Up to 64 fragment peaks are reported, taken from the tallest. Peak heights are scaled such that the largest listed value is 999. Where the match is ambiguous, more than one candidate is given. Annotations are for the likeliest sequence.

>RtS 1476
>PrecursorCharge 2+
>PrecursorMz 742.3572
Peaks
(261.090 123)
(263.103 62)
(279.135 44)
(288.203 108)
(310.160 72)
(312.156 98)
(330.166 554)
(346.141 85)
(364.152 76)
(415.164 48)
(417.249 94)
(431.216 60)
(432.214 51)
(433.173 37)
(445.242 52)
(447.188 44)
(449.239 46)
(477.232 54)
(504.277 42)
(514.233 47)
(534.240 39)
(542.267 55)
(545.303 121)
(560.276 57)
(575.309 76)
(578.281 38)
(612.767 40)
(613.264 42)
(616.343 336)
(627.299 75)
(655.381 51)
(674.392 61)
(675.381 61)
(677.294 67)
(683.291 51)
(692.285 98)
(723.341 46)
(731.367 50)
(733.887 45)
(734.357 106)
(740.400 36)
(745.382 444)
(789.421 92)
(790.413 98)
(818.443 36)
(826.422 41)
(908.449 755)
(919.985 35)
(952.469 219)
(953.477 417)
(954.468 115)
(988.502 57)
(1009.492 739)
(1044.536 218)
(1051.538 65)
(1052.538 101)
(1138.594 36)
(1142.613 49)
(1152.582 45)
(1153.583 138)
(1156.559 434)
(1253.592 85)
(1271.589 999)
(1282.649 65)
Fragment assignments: 417.249 = y3 +LER, 504.277 = y4 +S, 575.309 = y5 +A, 674.392 = y6 +V, 789.421 = y7 +D, 952.469 = y8 +Y, 1051.538 = y9 +V, 1152.582 = y10 +T, 433.173 = b4, 415.164 = b4-H2O, 514.233 = b5-H2O, 677.294 = b6-H2O
Call: AMETVYDVASLER 90%
Formula: C63H102N16O23S; Theoretical neutral mass: 1482.7024 Da; Precursor error: -1.7 ppm; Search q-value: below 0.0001; Source protein: Carbamoyl phosphate synthase large chain (carB, Q1D6Y8); Protein positions: 724-736; Order not shown by the fragments: A1-E3, L11-R13

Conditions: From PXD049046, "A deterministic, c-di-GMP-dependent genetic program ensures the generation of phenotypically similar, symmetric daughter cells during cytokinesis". The biological source of the sample is Myxococcus xanthus. Cells with biotin 100 µM and cephalexin 35 µg/ml for 4 h; RIPA lysis, streptavidin bead enrichment, on-bead trypsin digest, C18 desalting; nanoLC C18 40 min gradient, Orbitrap Exploris 480, data-dependent acquisition. Sample conditions: material: cells; treatment: biotin 100 µM and cephalexin 35 µg/ml; time: 4 h; medium: 1% CTT liquid medium; extract: streptavidin enrichment of biotinylated proteins, on-bead tryptic digest. Digestion: trypsin. Fragmentation: HCD; instrument: Orbitrap Exploris 480.